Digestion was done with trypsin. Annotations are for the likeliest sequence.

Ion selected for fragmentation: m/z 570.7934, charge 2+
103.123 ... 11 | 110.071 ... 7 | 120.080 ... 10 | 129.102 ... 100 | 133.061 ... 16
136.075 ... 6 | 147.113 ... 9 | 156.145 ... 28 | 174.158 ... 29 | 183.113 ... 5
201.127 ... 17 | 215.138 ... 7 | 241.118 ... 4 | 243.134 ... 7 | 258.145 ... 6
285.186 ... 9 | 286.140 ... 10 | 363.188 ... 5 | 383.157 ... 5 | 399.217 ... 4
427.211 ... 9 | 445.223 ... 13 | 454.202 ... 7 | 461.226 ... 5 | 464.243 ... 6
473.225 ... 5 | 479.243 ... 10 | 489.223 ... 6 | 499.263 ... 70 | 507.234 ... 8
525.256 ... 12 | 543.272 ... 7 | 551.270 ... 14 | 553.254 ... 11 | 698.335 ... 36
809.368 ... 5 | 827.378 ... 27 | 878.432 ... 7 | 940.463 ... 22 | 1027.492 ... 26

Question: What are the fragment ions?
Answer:
* 120.08 = imm. F
* 129.10 = y1-H2O+
* 147.11 = y1+
* 183.11 = b2-H2O+
* 201.13 = b2+
* 363.19 = y3+
* 464.24 = y4+
* 551.27 = y5+
* 698.34 = y6+
* 809.37 = y7-H2O+
* 827.38 = y7+
* 940.46 = y8+
* 1027.49 = y9+

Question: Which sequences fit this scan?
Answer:
1. LSLEFSTTDK (prob. 0.99)

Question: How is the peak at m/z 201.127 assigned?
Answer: The peak at m/z 201.127 is the ion b2+, which here means the first 2 residues (LS), charge 1+.

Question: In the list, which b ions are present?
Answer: b2.

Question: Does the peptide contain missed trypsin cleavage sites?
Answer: No, none.